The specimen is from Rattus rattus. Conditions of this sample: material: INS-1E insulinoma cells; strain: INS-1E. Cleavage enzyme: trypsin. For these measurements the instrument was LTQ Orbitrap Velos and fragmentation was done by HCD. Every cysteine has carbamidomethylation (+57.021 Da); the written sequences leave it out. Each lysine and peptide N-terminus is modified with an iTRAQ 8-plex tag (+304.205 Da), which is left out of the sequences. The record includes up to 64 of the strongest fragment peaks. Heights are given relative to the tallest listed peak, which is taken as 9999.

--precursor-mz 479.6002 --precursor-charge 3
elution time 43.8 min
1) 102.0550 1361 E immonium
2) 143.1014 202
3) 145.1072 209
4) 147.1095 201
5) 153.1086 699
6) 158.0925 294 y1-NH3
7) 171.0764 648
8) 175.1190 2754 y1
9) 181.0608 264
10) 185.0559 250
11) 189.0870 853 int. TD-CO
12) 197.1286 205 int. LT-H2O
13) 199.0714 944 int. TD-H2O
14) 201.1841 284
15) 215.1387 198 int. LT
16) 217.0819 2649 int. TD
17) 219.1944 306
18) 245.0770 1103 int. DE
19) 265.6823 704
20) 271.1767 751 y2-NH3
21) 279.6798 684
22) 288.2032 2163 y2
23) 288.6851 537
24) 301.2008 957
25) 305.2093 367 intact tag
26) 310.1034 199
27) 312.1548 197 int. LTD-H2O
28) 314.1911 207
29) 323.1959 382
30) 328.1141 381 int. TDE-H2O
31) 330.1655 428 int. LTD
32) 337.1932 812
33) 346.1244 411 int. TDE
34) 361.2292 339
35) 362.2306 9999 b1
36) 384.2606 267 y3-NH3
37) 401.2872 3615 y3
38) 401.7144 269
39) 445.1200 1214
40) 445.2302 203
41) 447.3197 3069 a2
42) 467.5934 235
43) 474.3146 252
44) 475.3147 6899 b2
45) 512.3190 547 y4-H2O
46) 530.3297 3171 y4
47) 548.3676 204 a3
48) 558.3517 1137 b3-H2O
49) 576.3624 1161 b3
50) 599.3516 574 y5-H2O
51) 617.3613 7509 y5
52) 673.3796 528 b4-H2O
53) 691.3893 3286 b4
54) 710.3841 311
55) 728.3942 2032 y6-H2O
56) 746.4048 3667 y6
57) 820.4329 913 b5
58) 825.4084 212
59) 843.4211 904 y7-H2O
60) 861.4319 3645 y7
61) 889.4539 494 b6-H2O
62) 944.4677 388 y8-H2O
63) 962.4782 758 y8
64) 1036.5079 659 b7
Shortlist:
1) GLTDESEILR [99%]
PTMs: only the fixed ones; Precursor mass error: -2.6 ppm; Explained intensity: 87%; Cleavages seen: 9 of 9; Neutral mass: 1435.779 Da